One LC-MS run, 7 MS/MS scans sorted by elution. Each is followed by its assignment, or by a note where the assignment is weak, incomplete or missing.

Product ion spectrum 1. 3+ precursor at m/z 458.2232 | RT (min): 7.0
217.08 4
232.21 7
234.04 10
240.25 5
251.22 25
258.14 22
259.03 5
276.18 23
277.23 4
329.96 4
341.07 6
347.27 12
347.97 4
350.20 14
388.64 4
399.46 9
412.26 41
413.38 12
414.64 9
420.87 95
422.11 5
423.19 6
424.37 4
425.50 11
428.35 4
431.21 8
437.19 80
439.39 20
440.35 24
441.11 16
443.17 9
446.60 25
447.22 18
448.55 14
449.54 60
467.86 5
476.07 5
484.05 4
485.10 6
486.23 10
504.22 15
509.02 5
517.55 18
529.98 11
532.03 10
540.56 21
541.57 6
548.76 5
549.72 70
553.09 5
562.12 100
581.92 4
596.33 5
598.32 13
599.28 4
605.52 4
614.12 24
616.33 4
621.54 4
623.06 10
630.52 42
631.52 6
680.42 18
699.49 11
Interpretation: LHKQADM[+15.9949]QEEK (98%)
Bond coverage: 5 of 10
Fragment annotation:
| m/z | ion |
|---|---|
| 251.22 | b2 |
| 276.18 | y2 |
| 347.27 | b6²⁺ |
| 420.87 | b7²⁺ or y10³⁺ |
| 549.72 | b9²⁺ |
| 562.12 | y9²⁺ |
| 614.12 | b10²⁺ |
| 630.52 | y10²⁺ |
| 680.42 | y5 |

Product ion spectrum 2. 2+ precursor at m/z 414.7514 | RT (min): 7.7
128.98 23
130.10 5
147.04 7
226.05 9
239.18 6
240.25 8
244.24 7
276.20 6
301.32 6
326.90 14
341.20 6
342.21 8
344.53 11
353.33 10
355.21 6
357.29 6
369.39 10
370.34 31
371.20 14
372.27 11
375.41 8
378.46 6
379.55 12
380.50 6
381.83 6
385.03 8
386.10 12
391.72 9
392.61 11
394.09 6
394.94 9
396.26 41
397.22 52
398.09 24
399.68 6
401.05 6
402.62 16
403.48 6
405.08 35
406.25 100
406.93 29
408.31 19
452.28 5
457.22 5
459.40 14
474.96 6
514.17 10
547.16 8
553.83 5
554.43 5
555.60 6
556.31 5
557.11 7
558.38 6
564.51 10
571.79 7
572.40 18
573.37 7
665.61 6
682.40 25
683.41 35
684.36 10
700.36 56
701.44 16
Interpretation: KQLSPQK (99%)
Bond coverage: 5 of 6
Fragment annotation:
| m/z | ion |
|---|---|
| 239.18 | b2-H2O |
| 240.25 | b2-NH3 |
| 353.33 | b3-NH3 |
| 355.21 | y3-NH3 |
| 370.34 | b3 |
| 372.27 | y3 |
| 459.40 | y4 |
| 572.40 | y5 |
| 573.37 | y5 iso1 |
| 682.40 | b6 |
| 683.41 | y6-NH3 |
| 684.36 | y6-NH3 iso1 |
| 700.36 | y6 |
| 701.44 | y6 iso1 |

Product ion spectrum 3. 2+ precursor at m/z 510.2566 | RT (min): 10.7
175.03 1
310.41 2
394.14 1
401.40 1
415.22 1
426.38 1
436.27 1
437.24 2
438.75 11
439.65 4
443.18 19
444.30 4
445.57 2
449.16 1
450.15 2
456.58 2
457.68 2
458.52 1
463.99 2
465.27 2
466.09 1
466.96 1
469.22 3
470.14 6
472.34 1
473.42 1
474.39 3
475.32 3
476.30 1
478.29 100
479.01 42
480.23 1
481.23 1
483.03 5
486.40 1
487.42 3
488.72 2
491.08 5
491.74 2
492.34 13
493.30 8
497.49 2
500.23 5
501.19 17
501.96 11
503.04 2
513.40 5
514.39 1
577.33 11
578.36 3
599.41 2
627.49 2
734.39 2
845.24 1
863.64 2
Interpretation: RGNDAIM[+15.9949]AR (60%)
Fragment annotation:
| m/z | ion |
|---|---|
| 443.18 | b4 |
| 444.30 | b4 iso1 |
| 501.19 | parent-H2O²⁺ |
| 577.33 | y5 |
| 578.36 | y5 iso1 |

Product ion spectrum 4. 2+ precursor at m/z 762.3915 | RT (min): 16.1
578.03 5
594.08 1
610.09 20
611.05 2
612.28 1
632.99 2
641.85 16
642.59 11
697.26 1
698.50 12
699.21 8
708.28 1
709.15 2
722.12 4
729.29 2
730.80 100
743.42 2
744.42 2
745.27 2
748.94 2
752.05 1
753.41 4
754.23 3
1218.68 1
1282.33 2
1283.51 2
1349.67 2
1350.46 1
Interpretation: none found

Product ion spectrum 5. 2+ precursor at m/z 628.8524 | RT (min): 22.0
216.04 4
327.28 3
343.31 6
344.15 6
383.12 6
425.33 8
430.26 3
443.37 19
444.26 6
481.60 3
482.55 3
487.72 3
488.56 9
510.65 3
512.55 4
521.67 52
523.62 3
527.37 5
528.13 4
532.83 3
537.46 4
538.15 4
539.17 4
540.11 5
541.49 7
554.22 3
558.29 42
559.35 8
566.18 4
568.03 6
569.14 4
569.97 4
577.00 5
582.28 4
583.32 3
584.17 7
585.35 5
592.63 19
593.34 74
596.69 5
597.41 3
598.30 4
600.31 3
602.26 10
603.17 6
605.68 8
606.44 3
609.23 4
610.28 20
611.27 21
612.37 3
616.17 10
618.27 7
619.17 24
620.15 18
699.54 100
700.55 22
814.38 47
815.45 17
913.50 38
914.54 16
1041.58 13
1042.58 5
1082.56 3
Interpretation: SQKVDPQSVIR (99%)
Bond coverage: 6 of 10
Fragment annotation:
| m/z | ion |
|---|---|
| 216.04 | b2 |
| 327.28 | b3-NH3 |
| 425.33 | b4-H2O |
| 443.37 | b4 |
| 444.26 | b4 iso1 |
| 521.67 | y9²⁺ |
| 558.29 | b5 |
| 559.35 | b5 iso1 |
| 602.26 | y5 |
| 699.54 | y6 |
| 700.55 | y6 iso1 |
| 814.38 | y7 |
| 815.45 | y7 iso1 |
| 913.50 | y8 |
| 914.54 | y8 iso1 |
| 1041.58 | y9 |
| 1042.58 | y9 iso1 |
| 1082.56 | b10 |

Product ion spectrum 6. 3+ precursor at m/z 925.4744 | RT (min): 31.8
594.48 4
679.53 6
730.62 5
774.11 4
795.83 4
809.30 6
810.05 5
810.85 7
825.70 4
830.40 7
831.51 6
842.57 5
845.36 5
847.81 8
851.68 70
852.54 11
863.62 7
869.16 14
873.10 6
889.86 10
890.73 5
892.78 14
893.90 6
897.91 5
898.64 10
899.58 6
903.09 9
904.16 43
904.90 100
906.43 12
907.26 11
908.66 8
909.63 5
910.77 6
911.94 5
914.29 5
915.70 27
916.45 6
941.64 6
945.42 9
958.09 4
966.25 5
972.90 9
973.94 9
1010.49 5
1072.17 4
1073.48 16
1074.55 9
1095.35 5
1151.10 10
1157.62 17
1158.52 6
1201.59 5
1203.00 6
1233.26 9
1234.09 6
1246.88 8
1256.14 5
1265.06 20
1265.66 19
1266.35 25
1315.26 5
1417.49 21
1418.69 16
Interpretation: VALSNM[+15.9949]NVIDRKPYPDDENLVEVK (90%)
Bond coverage: 10 of 23
Fragment annotation:
| m/z | ion |
|---|---|
| 679.53 | b12²⁺ |
| 830.40 | y7 |
| 845.36 | b8 |
| 851.68 | y14²⁺ |
| 892.78 | y23³⁺ |
| 906.43 | b16-H2O²⁺ |
| 915.70 | b16²⁺ |
| 945.42 | y8 |
| 972.90 | b17²⁺ |
| 1072.17 | y18²⁺ |
| 1073.48 | b10 |
| 1074.55 | b10 iso1 |
| 1151.10 | b20²⁺ |
| 1157.62 | y10 |
| 1158.52 | y10 iso1 |
| 1265.06 | b22²⁺ |
| 1417.49 | y12 |

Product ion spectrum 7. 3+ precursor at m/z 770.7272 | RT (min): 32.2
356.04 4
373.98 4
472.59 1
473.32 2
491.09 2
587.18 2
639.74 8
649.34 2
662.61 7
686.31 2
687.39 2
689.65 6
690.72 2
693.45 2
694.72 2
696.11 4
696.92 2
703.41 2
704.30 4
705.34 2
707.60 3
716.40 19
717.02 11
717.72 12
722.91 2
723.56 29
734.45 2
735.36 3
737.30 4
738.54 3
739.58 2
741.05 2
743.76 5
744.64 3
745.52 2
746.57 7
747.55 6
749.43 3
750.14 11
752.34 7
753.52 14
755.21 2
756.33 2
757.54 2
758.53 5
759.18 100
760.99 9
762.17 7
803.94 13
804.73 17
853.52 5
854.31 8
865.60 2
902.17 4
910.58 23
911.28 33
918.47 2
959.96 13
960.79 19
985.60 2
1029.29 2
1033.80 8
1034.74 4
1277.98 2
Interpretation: [+42.0106]-TTM[+15.9949]VNVDTLPEYEKSQIKR (90%)
Bond coverage: 7 of 18
Fragment annotation:
| m/z | ion |
|---|---|
| 473.32 | b4-H2O |
| 491.09 | b4 |
| 587.18 | b5-H2O |
| 686.31 | b6-H2O |
| 696.11 | y11²⁺ |
| 704.30 | b6 |
| 705.34 | b6 iso1 |
| 746.57 | y12²⁺ |
| 759.18 | y6 |
| 803.94 | y13²⁺ |
| 853.52 | y14²⁺ |
| 910.58 | y15²⁺ |
| 959.96 | y16²⁺ |

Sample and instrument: The specimen is from Mus musculus. Conditions of this sample: run type: fraction series; material: bone marrow-derived macrophage conditioned medium; medium: serum-free medium; time: 24 hours culture; extract: SDS-PAGE gel slices, in-gel trypsin digest. The proteins underwent trypsin digestion. The measurements were made on LTQ Orbitrap. The fragment scans are low resolution (about ±0.5 m/z).